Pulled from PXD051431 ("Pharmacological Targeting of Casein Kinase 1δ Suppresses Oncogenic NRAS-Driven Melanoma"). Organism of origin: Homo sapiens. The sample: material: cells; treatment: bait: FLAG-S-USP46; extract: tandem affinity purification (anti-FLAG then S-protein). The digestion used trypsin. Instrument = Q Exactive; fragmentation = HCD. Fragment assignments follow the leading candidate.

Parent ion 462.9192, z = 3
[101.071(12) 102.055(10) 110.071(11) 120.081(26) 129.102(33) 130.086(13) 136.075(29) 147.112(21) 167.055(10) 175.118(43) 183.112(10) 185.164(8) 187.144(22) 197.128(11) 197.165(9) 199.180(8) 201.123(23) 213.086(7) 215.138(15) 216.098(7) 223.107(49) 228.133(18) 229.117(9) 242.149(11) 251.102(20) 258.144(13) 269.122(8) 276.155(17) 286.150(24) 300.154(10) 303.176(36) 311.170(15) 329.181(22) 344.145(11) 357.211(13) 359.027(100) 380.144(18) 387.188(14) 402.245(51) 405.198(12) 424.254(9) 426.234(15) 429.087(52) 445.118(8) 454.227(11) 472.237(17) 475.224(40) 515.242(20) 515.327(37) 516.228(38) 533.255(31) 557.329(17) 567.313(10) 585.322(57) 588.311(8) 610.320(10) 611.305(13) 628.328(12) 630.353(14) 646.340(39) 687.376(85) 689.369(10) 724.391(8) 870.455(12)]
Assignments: y1 +K (147.112), y2 +E (276.155), y3 +E (405.198), y4 +Q (533.255), y5 +L (646.340), b2 +LN (228.133), b3 +T (329.181), b6 +IAD (628.328), y1-H2O (129.102), y1-NH3 (130.086), y2-H2O (258.144), y3-H2O (387.188), y4-H2O (515.242), y4-NH3 (516.228), b3-H2O (311.170), b4-H2O (424.254), b6-H2O (610.320), b6-NH3 (611.305), b7-NH3 (724.391), internal IAD (300.154), immonium Q (101.071), immonium E (102.055)
Match: LNTIADILQEEK
ID confidence: almost certain
Mods: none
Monoisotopic mass: 1385.7402 Da
Error: -3.2 ppm
Cleavages seen: 8 of 11
Protein's organism: Homo sapiens
Precursor neutral mass: 1385.736 Da
Peptide ends: one end was not made by the enzyme